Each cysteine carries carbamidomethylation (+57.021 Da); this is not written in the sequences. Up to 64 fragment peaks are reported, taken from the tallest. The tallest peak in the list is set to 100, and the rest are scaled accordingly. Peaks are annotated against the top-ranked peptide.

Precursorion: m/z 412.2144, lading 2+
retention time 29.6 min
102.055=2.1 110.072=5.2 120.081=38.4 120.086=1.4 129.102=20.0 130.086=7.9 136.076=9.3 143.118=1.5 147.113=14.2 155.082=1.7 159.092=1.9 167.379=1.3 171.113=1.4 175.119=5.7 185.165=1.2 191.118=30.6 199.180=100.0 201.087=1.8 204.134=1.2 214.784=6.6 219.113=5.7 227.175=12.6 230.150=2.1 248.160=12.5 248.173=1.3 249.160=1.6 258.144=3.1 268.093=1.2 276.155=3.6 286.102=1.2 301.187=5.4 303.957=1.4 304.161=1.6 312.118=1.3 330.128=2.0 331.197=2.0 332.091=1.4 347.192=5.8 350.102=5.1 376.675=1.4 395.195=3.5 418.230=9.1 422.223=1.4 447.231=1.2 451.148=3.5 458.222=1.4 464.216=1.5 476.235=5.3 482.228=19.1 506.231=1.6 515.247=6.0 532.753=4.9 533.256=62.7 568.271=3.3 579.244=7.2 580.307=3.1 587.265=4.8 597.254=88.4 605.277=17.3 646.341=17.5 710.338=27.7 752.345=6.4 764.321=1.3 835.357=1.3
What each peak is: y1-18 129.102, y1-17 130.086, y1 147.113, a2 199.180, b2 227.175, y2-18 230.150, y2 248.160, y3-64 331.197, DSM[Oxidation]-18 internal 332.091, DSM[Oxidation] internal 350.102, y3 395.195, y4-64 418.230, DSM[Oxidation]T internal 451.148, y4-18 464.216, y4 482.228, y5-64 533.256, y5-18 579.244, y5 597.254, y6-64 646.341, y6 710.338
Top hit: LIDSM[Oxidation]TK (99%)
Chemical formula: C34H62N8O13S
Precursor error: -1.8 ppm
Backbone bonds with an ion: 6 of 6
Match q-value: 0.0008
Stretches of unproven order: none

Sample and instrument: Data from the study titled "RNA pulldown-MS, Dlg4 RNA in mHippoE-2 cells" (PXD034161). Source species: Mus musculus. The sample: strain: mHippoE-2; material: hippocampal cell line lysate; extract: RNA pulldown, streptavidin-agarose, biotin elution. The sample was digested using trypsin. The mass spectrometer was Q Exactive HF.